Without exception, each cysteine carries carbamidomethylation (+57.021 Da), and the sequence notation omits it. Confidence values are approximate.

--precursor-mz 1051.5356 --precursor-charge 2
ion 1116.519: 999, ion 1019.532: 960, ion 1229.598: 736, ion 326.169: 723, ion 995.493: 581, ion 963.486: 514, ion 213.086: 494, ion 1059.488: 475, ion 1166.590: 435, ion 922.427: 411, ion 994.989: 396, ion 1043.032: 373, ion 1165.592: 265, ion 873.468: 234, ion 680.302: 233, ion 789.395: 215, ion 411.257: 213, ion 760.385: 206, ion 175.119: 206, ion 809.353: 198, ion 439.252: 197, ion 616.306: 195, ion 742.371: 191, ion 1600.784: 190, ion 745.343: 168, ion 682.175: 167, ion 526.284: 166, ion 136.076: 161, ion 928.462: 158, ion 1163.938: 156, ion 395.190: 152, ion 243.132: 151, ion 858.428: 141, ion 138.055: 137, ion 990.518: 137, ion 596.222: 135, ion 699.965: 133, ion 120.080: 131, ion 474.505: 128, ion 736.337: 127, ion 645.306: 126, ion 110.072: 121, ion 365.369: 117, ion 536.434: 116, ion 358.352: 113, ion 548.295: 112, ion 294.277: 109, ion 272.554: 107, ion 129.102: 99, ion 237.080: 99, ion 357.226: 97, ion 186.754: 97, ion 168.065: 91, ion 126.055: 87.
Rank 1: IPDISSFLLGHIEGSDM(+15.99)VR [99%]
PTMs: oxidation on M17 | Formula: C92H148N24O30S | Monoisotopic mass: 2101.0514 Da | Intensity explained: 69% | Bonds covered: 12 of 18 | Species: Homo sapiens
Matched peaks: y10 1116.52 | prec-CH4SO++ 1019.53 | y11 1229.60 | b3 326.17 | y9-CH4SO 995.49 | int(PD) 213.09 | y9 1059.49 | y8 922.43 | y18++ 994.99 | prec-NH3++ 1043.03 | y11-CH4SO 1165.59 | b8 873.47 | y6 680.30 | a4 411.26 | b7 760.39 | y1 175.12 | y7 809.35 | b4 439.25 | y6-CH4SO 616.31 | b7-H2O 742.37 | y7-CH4SO 745.34 | b5 526.28 | int(IE) 243.13 | y8-CH4SO 858.43 | imm. F 120.08 | imm. H 110.07 | y3-CH4SO 357.23

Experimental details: The sample was sourced from Homo sapiens. Proteins were proteolysed with trypsin. The data were collected using HCD fragmentation.